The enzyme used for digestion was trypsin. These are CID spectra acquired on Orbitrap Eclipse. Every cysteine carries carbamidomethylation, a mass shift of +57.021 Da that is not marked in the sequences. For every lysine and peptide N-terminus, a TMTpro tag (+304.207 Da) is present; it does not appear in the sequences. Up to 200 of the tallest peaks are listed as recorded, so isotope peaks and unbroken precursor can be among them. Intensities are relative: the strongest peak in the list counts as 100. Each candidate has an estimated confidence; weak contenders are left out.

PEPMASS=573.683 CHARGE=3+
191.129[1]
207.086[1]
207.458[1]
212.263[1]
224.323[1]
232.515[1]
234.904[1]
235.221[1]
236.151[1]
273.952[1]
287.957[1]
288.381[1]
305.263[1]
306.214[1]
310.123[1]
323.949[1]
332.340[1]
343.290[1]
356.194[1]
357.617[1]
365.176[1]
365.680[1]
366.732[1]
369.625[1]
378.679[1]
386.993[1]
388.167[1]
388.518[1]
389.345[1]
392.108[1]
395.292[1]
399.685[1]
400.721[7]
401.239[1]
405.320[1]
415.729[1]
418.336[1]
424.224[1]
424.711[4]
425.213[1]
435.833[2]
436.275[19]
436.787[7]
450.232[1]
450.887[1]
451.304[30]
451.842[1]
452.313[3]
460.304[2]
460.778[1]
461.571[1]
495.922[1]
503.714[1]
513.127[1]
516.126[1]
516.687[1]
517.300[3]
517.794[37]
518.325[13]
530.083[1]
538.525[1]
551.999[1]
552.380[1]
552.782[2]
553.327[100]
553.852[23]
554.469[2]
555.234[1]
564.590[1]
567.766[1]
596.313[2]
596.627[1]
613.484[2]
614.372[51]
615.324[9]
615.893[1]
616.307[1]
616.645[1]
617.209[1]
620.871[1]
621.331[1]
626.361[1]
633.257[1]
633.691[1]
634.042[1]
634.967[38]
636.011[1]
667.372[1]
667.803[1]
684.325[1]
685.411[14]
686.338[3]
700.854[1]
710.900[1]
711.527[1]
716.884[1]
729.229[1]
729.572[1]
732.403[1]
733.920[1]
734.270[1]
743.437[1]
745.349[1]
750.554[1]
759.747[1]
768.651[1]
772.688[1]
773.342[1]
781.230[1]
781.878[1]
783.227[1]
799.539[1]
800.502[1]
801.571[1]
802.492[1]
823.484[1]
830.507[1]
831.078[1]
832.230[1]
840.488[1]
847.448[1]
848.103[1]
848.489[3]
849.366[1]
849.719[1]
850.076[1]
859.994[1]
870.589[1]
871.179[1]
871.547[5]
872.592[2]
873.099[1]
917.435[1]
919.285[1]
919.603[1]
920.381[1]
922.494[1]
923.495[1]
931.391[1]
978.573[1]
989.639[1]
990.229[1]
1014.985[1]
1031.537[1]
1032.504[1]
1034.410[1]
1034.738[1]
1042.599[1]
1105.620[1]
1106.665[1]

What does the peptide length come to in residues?
The peptide has 10 residues.

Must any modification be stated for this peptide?
Negative.

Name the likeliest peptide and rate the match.
LPTIAAYAYK [99%]

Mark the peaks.
451.304 = y1; 452.313 = y1 isotope; 614.372 = y2; 685.411 = y3; 800.502 = b5; 848.489 = y4; 871.547 = b6; 1105.620 = b8